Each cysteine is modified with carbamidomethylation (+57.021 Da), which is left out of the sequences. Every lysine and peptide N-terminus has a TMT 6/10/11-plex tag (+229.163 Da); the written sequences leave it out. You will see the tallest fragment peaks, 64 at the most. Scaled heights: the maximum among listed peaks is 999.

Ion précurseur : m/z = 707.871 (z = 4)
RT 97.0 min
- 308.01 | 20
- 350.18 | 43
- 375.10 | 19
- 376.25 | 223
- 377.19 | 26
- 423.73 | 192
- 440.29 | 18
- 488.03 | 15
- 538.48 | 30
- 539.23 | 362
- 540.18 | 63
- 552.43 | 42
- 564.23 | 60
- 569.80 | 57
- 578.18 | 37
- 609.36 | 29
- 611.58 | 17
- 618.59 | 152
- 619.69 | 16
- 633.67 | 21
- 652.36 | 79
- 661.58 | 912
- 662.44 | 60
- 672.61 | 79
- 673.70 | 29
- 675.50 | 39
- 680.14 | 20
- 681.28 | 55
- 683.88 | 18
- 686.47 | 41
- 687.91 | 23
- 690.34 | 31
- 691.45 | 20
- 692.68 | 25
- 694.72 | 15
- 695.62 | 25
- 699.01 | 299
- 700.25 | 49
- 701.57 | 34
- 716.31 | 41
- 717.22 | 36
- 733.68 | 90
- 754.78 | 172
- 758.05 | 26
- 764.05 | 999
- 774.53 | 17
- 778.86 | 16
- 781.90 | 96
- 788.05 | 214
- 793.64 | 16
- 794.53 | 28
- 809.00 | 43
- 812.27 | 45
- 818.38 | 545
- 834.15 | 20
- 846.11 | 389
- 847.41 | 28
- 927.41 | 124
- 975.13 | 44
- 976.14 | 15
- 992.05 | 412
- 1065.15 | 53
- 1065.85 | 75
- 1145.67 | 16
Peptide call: LQRPHMVQTLEQYEFCYK (confidence 99%)
Modified residues: only the fixed ones
Elemental formula: C122[13C]8H200N30[15N]2O34S2
Calculated monoisotopic mass: 2827.4555 Da
Intensity explained: 74%
Cleavages seen: 7 of 17
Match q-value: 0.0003
Observed mass: 2827.455 Da
Peak identities:
- 308.01 | 20 (?)
- 350.18 | 43 (y3(2+))
- 375.10 | 19 (?)
- 376.25 | 223 (y1)
- 377.19 | 26 (y1 iso1)
- 423.73 | 192 (y4(2+))
- 440.29 | 18 (?)
- 488.03 | 15 (?)
- 538.48 | 30 (?)
- 539.23 | 362 (y2)
- 540.18 | 63 (y2 iso1)
- 552.43 | 42 (?)
- 564.23 | 60 (?)
- 569.80 | 57 (?)
- 578.18 | 37 (?)
- 609.36 | 29 (?)
- 611.58 | 17 (?)
- 618.59 | 152 (b13(3+))
- 619.69 | 16 (?)
- 633.67 | 21 (y7(2+))
- 652.36 | 79 (?)
- 661.58 | 912 (b14(3+))
- 662.44 | 60 (?)
- 672.61 | 79 (?)
- 673.70 | 29 (?)
- 675.50 | 39 (?)
- 680.14 | 20 (?)
- 681.28 | 55 (y3-H2O)
- 683.88 | 18 (?)
- 686.47 | 41 (?)
- 687.91 | 23 (?)
- 690.34 | 31 (?)
- 691.45 | 20 (?)
- 692.68 | 25 (?)
- 694.72 | 15 (?)
- 695.62 | 25 (?)
- 699.01 | 299 (y3)
- 700.25 | 49 (?)
- 701.57 | 34 (?)
- 716.31 | 41 (?)
- 717.22 | 36 (?)
- 733.68 | 90 (?)
- 754.78 | 172 (y9(2+))
- 758.05 | 26 (?)
- 764.05 | 999 (b16(3+))
- 774.53 | 17 (?)
- 778.86 | 16 (?)
- 781.90 | 96 (b11(2+))
- 788.05 | 214 (?)
- 793.64 | 16 (?)
- 794.53 | 28 (?)
- 809.00 | 43 (?)
- 812.27 | 45 (?)
- 818.38 | 545 (b17(3+))
- 834.15 | 20 (?)
- 846.11 | 389 (y4 or b12(2+))
- 847.41 | 28 (?)
- 927.41 | 124 (b13(2+))
- 975.13 | 44 (?)
- 976.14 | 15 (?)
- 992.05 | 412 (b14(2+))
- 1065.15 | 53 (?)
- 1065.85 | 75 (?)
- 1145.67 | 16 (?)

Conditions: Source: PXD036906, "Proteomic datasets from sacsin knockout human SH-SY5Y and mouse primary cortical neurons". The sample was sourced from Mus musculus. Proteins were subjected to digestion with trypsin. The spectra were recorded with CID fragmentation. Expect fragment mass errors of up to 0.5 m/z.